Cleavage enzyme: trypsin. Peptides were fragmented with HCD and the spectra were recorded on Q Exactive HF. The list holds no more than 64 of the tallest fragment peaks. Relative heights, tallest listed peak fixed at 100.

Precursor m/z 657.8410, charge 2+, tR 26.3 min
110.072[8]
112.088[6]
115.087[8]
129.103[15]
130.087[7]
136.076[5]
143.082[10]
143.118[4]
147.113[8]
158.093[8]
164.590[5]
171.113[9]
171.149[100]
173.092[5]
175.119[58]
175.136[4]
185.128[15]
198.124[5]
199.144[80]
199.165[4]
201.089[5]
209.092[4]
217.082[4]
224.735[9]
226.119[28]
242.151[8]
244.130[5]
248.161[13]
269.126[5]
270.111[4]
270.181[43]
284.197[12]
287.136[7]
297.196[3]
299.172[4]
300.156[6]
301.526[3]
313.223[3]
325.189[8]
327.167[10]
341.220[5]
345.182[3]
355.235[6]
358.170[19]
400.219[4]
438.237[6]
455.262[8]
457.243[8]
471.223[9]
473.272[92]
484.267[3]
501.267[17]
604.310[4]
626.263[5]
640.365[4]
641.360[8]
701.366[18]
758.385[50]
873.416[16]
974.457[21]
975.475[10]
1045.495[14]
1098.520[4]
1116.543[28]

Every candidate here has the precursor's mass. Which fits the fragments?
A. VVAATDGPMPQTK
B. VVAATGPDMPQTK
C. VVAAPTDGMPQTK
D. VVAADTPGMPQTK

Candidate A. b and y ions with a match: 13 for A, 11 for B, 10 for C and 11 for D.

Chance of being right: 0.99
Explained peaks:
a2 171.15
y4 473.27
b2 199.14
y7 758.39
b3 270.18
internal-PQ 226.12
y11 1116.54
y9 974.46
y6 701.37
y8 873.42
y1-H2O 129.10
y10 1045.50
y2 248.16
internal-PQT 327.17
internal-AA 143.08
internal-VA 171.11
y4-H2O 455.26
internal-VAA 242.15
internal-AA-CO 115.09
y1 147.11
y1-NH3 130.09
internal-PQ-CO 198.12
b4 341.22
internal-AAT 244.13
internal-AT 173.09
internal-TD 217.08
y11-H2O 1098.52
internal-VA-CO 143.12
y5 604.31
a4 313.22